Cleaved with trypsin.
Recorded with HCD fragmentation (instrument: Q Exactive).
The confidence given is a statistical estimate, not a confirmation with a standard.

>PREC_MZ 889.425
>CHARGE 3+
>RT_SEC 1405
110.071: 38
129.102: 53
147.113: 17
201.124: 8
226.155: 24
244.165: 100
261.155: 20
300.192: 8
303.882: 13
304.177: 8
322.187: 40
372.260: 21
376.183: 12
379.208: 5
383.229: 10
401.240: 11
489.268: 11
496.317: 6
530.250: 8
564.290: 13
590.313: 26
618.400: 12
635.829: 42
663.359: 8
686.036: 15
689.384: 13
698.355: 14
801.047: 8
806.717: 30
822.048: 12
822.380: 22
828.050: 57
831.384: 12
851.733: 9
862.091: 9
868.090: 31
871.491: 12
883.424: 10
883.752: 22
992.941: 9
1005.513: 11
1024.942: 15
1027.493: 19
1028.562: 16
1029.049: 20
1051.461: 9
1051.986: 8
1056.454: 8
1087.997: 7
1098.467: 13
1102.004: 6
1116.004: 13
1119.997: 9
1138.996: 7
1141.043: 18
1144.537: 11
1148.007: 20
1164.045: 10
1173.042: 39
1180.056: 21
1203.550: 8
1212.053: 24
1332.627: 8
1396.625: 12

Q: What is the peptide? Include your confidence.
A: LAHGGQVNLDM(+15.99)EDHRDEDFVKPK
Conf.: 99%

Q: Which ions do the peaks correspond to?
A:
110.071,imm H
129.102,y1-H2O
147.113,y1
226.155,y2-H2O
244.165,y2
304.177,b3-H2O
322.187,b3
372.260,y3
379.208,b4
564.290,b6
618.400,y5
635.829,y10++
663.359,b7
822.380,y13-H2O++
828.050,y21+++
831.384,y13++
851.733,y22+++
868.090,p-CH4SO+++
883.424,p-H2O+++
883.752,p-NH3+++
1005.513,b10
1024.942,b18++
1051.986,y17++
1098.467,b19++
1116.004,y18++
1138.996,b20-H2O++
1141.043,y20-CH4SO++
1144.537,y19++
1148.007,b20++
1164.045,y20-H2O++
1173.042,y20++
1203.550,b21-NH3++
1212.053,b21++
1396.625,b13